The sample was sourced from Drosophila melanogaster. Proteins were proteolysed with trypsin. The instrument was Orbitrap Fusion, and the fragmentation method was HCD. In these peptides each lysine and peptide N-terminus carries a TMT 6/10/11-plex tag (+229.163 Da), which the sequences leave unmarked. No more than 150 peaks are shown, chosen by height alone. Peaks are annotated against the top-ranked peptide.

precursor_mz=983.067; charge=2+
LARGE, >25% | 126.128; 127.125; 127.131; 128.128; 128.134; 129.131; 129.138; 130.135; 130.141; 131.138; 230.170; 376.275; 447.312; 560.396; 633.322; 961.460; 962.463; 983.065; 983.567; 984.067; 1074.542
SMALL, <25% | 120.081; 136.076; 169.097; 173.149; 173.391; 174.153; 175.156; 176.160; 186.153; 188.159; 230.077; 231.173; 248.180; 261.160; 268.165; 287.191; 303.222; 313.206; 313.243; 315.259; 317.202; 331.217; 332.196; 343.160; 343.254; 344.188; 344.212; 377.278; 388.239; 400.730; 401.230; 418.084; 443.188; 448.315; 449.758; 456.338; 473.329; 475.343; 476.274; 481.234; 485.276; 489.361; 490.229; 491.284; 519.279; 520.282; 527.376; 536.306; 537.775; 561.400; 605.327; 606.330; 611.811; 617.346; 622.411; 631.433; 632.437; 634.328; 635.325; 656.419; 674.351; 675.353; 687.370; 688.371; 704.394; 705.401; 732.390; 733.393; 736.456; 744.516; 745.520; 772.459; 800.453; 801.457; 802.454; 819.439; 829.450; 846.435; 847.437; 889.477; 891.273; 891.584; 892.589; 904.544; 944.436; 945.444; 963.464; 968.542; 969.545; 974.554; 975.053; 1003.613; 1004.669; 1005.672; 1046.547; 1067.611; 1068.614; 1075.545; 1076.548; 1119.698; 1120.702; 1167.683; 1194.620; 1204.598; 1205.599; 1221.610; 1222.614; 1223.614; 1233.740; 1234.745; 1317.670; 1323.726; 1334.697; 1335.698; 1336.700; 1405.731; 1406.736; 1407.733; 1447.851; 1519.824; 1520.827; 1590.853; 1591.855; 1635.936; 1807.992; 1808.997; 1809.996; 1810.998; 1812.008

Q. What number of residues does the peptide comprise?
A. Number of residues: 14.

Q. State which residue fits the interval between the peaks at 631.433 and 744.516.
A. Spacing 113.083 -> leucine or isoleucine (L/I), residue mass 113.084.

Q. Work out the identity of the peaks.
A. 376.28: y1 +K; 447.31: y2 +A; 560.40: y3 +I; 631.43: y4 +A; 744.52: y5 +L; 891.58: y6 +F; 1004.67: y7 +I; 1119.70: y8 +D; 1233.74: y9 +N; 331.22: b1 +T; 388.24: b2 +G; 519.28: b3 +M; 633.32: b4 +N; 732.39: b5 +V; 846.44: b6 +N; 961.46: b7 +D; 1074.54: b8 +I; 1221.61: b9 +F; 1334.70: b10 +L; 1405.73: b11 +A; 944.44: b7-NH3; 1317.67: b10-NH3; 303.22: a1; 491.28: a3; 605.33: a4; 704.39: a5; 1046.55: a8; 974.55: prec-NH3++; 983.07: prec++; 230.08: int(ND); 261.16: int(IF); 332.20: int(FLA); 343.16: int(NDI); 443.19: int(NVND); 490.23: int(NDIF); 120.08: Imm-F; 230.17: cleaved tag; 126.13: reporter; 127.13: reporter; 127.13: reporter; 128.13: reporter; 128.13: reporter; 129.13: reporter; 129.14: reporter; 130.14: reporter; 130.14: reporter; 131.14: reporter; 231.17: cleaved tag isotope; 377.28: y1 isotope; 448.32: y2 isotope; 520.28: b3 isotope; 561.40: y3 isotope; 606.33: a4 isotope; 632.44: y4 isotope; 634.33: b4 isotope; 635.33: b4 2nd isotope; 705.40: a5 isotope; 733.39: b5 isotope; 745.52: y5 isotope; 847.44: b6 isotope; 892.59: y6 isotope; 945.44: b7-NH3 isotope; 962.46: b7 isotope; 963.46: b7 2nd isotope; 975.05: prec-NH3++ isotope; 1005.67: y7 isotope; 1075.55: b8 isotope; 1076.55: b8 2nd isotope; 1120.70: y8 isotope; 1222.61: b9 isotope; 1223.61: b9 2nd isotope; 1234.75: y9 isotope; 1335.70: b10 isotope; 1336.70: b10 2nd isotope

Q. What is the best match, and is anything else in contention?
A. TGMNVNDIFLAIAK
Confidence in the match: secure, 99%
Runners-up: none in contention

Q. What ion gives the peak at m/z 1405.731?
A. That peak, m/z 1405.731, is b11: the first 11 residues (TGMNVNDIFLA), charge 1+.